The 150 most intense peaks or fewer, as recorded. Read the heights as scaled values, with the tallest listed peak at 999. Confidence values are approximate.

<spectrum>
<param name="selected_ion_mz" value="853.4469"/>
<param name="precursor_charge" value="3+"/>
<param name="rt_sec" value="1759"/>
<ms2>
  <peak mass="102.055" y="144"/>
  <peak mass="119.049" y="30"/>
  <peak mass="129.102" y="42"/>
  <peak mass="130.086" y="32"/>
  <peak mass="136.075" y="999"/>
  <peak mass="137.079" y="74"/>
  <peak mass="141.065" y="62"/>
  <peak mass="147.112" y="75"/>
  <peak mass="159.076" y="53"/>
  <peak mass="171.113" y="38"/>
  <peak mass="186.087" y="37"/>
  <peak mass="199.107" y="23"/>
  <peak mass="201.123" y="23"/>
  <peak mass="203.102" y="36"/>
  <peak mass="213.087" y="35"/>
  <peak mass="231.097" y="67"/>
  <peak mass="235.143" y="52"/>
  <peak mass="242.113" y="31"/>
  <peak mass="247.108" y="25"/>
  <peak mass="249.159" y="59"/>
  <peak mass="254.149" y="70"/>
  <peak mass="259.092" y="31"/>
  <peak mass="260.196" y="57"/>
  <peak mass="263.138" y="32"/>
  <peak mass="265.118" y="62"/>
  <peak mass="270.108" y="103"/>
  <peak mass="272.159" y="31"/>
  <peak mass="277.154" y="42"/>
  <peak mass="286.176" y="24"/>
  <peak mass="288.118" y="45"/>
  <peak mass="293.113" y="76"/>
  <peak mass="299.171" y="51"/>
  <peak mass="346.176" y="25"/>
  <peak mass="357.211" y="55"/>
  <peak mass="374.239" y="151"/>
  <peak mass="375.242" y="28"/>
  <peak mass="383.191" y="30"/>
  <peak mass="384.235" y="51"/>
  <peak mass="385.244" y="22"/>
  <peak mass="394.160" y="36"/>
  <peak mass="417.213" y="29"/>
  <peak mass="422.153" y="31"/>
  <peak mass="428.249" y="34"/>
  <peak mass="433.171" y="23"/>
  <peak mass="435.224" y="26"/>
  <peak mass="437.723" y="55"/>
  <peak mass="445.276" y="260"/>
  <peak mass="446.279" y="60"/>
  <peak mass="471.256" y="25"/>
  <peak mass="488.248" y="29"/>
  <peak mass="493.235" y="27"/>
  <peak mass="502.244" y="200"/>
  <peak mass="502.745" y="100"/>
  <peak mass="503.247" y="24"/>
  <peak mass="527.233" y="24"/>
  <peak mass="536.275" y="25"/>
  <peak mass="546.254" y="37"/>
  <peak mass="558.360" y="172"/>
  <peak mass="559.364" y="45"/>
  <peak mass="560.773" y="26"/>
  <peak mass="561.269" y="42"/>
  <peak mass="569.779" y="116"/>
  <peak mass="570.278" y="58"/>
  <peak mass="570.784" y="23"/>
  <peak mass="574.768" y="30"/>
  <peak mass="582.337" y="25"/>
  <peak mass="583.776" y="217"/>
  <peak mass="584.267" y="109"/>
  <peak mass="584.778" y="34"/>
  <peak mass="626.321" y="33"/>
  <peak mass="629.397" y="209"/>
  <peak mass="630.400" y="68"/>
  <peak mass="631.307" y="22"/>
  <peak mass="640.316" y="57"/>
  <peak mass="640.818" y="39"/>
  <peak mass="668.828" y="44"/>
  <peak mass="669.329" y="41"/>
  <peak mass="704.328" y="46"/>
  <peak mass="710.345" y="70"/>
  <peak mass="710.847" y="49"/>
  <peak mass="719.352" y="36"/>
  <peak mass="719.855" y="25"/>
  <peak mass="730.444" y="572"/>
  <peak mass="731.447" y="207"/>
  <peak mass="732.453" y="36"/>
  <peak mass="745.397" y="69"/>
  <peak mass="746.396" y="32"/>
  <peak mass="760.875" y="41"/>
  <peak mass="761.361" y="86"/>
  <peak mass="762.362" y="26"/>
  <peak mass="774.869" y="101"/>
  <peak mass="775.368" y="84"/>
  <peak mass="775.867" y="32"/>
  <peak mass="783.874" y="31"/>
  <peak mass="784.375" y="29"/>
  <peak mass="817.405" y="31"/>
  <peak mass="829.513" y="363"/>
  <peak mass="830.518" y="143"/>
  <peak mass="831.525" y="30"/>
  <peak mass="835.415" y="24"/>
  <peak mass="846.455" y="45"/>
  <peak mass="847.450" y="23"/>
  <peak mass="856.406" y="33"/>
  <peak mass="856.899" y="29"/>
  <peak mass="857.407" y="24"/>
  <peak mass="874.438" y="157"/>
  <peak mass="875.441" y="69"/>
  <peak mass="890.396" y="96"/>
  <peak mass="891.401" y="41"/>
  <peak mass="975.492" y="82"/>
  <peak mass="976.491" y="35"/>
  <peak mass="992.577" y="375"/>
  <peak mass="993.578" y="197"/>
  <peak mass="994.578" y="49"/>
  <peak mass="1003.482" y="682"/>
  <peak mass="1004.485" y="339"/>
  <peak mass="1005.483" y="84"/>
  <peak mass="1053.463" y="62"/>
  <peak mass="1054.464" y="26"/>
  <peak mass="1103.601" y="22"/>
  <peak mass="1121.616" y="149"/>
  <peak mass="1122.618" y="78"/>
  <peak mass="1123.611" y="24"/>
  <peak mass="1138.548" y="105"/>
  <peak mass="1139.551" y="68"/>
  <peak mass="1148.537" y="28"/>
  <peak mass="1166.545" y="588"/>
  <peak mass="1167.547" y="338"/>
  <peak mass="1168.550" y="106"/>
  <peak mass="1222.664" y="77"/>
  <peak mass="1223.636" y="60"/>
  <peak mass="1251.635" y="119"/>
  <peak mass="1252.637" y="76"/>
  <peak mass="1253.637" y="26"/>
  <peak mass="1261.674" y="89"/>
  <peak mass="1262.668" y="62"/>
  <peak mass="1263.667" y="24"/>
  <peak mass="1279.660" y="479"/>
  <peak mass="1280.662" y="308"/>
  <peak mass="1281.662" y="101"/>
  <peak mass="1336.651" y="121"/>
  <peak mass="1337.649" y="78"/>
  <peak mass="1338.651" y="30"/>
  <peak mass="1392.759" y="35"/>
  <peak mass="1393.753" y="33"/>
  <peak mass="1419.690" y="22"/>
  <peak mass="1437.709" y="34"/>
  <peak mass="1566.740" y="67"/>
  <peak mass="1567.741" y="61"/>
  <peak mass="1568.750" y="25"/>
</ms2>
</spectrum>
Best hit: LGGRPTYEEYLGTEYVTAIANLK (confidence 0.99)
Modifications: none; Formula: C116H180N28O37; Bond coverage: 19 of 22; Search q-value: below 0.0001; Precursor neutral mass: 2557.319 Da; Residues the ladder does not order: L1-G2, G3-R4, P5-T6
Interpreted peaks:
147.112 y1
260.196 y2
374.239 y3
445.276 y4
558.360 y5
629.397 y6
730.444 y7
829.513 y8
992.577 y9
1121.616 y10
1222.664 y11
1392.759 y13
171.113 b2
384.235 b4
582.337 b6
745.397 b7
874.438 b8
437.723 b8^2
1003.482 b9
502.244 b9^2
1166.545 b10
583.776 b10^2
640.316 b11^2
1336.651 b12
668.828 b12^2
1437.709 b13
719.352 b13^2
1566.740 b14
783.874 b14^2
129.102 y1-18
130.086 y1-17
357.211 y3-17
428.249 y4-17
1103.601 y10-18
1261.674 y12-18
493.235 b9-18^2
1148.537 b10-18
574.768 b10-18^2
631.307 b11-18^2
1419.690 b13-18
710.345 b13-18^2
774.869 b14-18^2
856.406 b15-18^2
975.492 a9
1138.548 a10
1279.660 precursor^2
141.065 int GT-18
159.076 int GT
186.087 int AN
199.107 int PT
201.123 int VT
203.102 int TE-28
213.087 int TE-18
231.097 int TE
235.143 int YV-28
247.108 int TY-18
249.159 int YL-28
254.149 int LGT-18
259.092 int EE
263.138 int YV
265.118 int TY
270.108 int GTE-18
272.159 int LGT
277.154 int YL
286.176 int TAI
288.118 int GTE
293.113 int YE
299.171 int IAN
385.244 int VTAI
394.160 int TYE
422.153 int YEE
435.224 int YLGT
102.055 immonium E
136.075 immonium Y
137.079 immonium Y M+1
375.242 y3 M+1
446.279 y4 M+1
502.745 b9^2 M+1
503.247 b9^2 M+2
559.364 y5 M+1
630.400 y6 M+1
640.818 b11^2 M+1
669.329 b12^2 M+1
710.847 b13-18^2 M+1
719.855 b13^2 M+1
731.447 y7 M+1
732.453 y7 M+2
746.396 b7 M+1
775.368 b14-18^2 M+1
775.867 b14-18^2 M+2
784.375 b14^2 M+1
830.518 y8 M+1
831.525 y8 M+2
875.441 b8 M+1
976.491 a9 M+1
993.578 y9 M+1
994.578 y9 M+2
1004.485 b9 M+1
1005.483 b9 M+2
1122.618 y10 M+1
1139.551 a10 M+1
1167.547 b10 M+1
1168.550 b10 M+2
1262.668 y12-18 M+1
1263.667 y12-18 M+2
1337.649 b12 M+1
1338.651 b12 M+2
1393.753 y13 M+1
1567.741 b14 M+1
1568.750 b14 M+2

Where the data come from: The protease here was trypsin. Acquired on Orbitrap Exploris 480.